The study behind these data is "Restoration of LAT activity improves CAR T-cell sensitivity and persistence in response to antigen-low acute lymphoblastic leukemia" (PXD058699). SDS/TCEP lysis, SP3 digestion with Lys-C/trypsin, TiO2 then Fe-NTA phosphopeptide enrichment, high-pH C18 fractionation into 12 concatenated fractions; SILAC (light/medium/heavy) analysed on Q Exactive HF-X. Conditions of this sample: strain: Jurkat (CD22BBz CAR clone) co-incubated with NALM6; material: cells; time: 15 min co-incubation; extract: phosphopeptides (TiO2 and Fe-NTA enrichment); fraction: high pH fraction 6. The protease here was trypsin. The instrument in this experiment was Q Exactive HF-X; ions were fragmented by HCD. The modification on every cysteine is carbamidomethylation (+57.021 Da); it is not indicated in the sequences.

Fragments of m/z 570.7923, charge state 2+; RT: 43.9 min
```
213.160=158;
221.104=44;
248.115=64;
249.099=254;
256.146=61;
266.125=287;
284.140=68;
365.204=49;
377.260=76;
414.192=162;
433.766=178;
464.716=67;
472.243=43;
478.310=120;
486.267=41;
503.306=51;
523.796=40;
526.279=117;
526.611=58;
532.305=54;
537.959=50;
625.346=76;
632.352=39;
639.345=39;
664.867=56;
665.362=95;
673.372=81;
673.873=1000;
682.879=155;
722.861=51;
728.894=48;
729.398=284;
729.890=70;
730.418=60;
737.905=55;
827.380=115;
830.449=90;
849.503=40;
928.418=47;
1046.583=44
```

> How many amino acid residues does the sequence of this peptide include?
It contains 10 residues.

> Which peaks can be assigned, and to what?
y(3)	377.260
y(7)	827.380
y(7)^2	414.192
y(8)	928.418
y(8)^2	464.716
b(2)	213.160
y(5)-H3PO4	503.306
y(6)-H3PO4	632.352
y(7)-H3PO4	729.398
y(7)-H3PO4^2	365.204
y(8)-H3PO4	830.449

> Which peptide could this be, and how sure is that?
LVTPEGS(ph)PVR(+6)
Estimated probability: 0.99
Not ruled out: none found